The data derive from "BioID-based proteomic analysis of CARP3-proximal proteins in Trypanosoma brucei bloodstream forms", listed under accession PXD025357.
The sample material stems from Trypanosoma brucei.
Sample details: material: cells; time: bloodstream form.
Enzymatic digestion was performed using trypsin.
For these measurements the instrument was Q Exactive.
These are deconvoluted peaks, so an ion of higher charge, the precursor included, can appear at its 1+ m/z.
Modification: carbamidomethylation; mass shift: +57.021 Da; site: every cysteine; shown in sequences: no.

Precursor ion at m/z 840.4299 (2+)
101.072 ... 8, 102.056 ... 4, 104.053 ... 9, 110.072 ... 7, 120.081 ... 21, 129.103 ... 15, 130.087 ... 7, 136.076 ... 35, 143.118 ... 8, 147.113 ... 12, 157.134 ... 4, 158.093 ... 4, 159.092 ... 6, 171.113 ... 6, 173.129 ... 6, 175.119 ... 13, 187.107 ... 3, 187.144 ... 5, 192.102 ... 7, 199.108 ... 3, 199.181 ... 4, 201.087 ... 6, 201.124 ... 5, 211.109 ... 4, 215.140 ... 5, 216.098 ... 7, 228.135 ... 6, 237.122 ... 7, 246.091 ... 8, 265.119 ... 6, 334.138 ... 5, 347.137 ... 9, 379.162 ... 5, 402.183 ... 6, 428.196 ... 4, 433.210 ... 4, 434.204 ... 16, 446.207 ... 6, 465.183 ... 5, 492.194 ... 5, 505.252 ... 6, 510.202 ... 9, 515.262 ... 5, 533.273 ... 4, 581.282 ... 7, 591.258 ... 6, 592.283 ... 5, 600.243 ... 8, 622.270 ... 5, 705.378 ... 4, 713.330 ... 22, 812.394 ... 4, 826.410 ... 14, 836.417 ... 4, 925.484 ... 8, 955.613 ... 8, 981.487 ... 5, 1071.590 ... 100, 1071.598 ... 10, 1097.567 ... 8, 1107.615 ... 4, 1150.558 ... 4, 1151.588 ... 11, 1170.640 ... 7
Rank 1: YTGGMVPDVCQIIVK 0.90
PTMs: only the fixed ones; Error: +1.8 ppm; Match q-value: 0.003; Protein match: fructose-bisphosphatase (1F7.270, Q586C9); Protein positions: 239-253; Order not fixed by the main ion series: Y1-T2, P7-V14
Fragment matches:
101.072,immonium Q
104.053,immonium M
129.103,y1-H2O
130.087,y1-NH3
136.076,immonium Y
147.113,y1
216.098,internal TGG
237.122,a2
246.091,internal GGM
265.119,b2
347.137,internal TGGM
379.162,b4
402.183,internal CQI
492.194,b5-H2O
510.202,b5
515.262,internal CQII
591.258,b6-H2O
600.243,internal PDVCQ
713.330,internal PDVCQI
1071.590,y9